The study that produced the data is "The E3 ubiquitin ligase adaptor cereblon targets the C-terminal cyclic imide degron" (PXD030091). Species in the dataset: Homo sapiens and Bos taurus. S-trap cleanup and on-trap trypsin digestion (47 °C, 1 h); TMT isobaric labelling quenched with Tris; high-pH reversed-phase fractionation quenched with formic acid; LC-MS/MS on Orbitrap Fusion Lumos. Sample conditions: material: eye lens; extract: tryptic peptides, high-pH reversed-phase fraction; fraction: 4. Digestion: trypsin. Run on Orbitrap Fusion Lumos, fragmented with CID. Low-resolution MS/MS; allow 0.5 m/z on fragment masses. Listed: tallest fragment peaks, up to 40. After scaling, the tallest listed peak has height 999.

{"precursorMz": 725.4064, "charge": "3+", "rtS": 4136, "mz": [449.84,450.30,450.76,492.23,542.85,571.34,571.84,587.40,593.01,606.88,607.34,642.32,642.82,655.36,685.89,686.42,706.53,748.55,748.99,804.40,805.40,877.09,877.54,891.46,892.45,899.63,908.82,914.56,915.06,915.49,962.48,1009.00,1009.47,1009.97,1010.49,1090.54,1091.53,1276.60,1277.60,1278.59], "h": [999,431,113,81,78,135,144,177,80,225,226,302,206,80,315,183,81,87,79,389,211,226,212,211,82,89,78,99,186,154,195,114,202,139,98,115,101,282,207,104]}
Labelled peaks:
| m/z | ion |
|---|---|
| 449.84 | b4^2 |
| 542.85 | b5^2 |
| 571.84 | b6^2 |
| 587.40 | b1 |
| 607.34 | b7^2 |
| 642.32 | b8^2 |
| 685.89 | b9^2 |
| 804.40 | y7 |
| 805.40 | y7 M+1 |
| 891.46 | y8 |
| 892.45 | y8 M+1 |
| 962.48 | y9 |
| 1090.54 | y11 |
| 1091.53 | y11 M+1 |
| 1276.60 | y12 |
| 1277.60 | y12 M+1 |
Interpretation: (+229.16)-K(+229.16)PVDWGAASPAVQSFR
Probability correct: 90%
Calculated monoisotopic mass: 2173.2050 Da; Precursor error: -3.5 ppm; Share of listed intensity explained: 54%; Backbone bonds with an ion: 7 of 15; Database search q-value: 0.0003; From protein: Gamma-crystallin S (CRYGS, P06504); Organism: Bos taurus